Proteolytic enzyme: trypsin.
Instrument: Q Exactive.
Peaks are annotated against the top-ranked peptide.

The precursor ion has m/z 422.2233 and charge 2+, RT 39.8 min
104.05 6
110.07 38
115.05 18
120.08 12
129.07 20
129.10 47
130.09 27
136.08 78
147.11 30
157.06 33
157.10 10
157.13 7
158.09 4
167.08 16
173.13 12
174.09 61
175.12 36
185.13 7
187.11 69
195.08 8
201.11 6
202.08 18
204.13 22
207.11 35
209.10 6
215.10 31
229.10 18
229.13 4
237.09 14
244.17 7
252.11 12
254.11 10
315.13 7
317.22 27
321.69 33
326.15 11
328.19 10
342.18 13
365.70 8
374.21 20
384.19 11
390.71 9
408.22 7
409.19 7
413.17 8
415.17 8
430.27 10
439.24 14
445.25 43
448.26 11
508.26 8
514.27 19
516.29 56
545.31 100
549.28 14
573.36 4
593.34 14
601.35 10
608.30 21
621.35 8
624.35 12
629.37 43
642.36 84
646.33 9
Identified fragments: y5 545.31, y6 642.36, y2-NH3 187.11, a2 174.09, y1-H2O 129.10, y6++ 321.69, y1 147.11, y1-NH3 130.09, y3 317.22, y2 204.13, b2 202.08, int. PPML 439.24, int. PML 342.18, int. PPM 326.15, y4 448.26, Imm-M 104.05
Top candidate: NSPPMLGK
Probability: 99%
Elemental formula: C36H62N10O11S
Mass error: +0.0 ppm
Matched intensity: 42%
Cleavages seen: 6 of 7
Neutral mass: 842.432 Da
Stretches of unproven order: N1-S2